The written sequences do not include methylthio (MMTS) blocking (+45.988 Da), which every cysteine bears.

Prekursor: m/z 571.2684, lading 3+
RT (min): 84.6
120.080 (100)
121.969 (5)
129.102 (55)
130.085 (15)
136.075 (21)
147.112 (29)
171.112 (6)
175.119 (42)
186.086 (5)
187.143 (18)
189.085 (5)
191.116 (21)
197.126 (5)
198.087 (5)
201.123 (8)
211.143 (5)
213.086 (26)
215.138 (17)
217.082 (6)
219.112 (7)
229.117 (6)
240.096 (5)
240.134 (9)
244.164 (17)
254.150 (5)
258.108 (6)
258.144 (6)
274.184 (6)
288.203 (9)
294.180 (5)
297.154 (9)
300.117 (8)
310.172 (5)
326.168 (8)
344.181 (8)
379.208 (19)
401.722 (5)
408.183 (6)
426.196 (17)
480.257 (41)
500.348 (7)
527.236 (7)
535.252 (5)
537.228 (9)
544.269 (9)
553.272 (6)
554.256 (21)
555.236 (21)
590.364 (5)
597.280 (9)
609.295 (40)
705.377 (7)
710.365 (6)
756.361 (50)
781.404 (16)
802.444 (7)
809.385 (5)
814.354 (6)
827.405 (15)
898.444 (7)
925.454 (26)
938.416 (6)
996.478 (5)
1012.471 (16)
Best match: EKQESPDAAFETGFR, probability 0.99
Modified residues: none
Elemental formula: C74H110N20O27
Calculated mass: 1710.7849 Da
Mass error: -0.9 ppm
Explained intensity: 39%
Source protein: RNA polymerase-associated protein LEO1 (LEO1, P38439)
Position in protein: 354-368
Taxon: Saccharomyces cerevisiae
Stretches of unproven order: E1-K2, Q3-D7, G13-F14
Annotated peaks: imm. F = 120.08; y1 = 175.12; b2-H2O = 240.13; internal-DAA = 258.11; b2 = 258.14; internal-SPD = 300.12; y3 = 379.21; y4 = 480.26; y5 = 609.30; y6 = 756.36; y7-H2O = 809.39; b7 = 814.35; y7 = 827.41; y8 = 898.44; b9-H2O = 938.42

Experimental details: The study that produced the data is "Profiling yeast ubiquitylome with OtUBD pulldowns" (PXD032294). The sample analysed here came from Saccharomyces cerevisiae. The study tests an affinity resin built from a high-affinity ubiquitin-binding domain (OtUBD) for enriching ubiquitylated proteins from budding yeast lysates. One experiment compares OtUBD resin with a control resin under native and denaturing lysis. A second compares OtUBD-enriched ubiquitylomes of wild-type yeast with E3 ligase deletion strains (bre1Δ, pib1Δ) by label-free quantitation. Recorded for this sample: material: whole cell lysate, affinity pulldown eluate; medium: YPD; time: mid-exponential phase. Protein cleavage by trypsin. The peptides were measured on Q Exactive.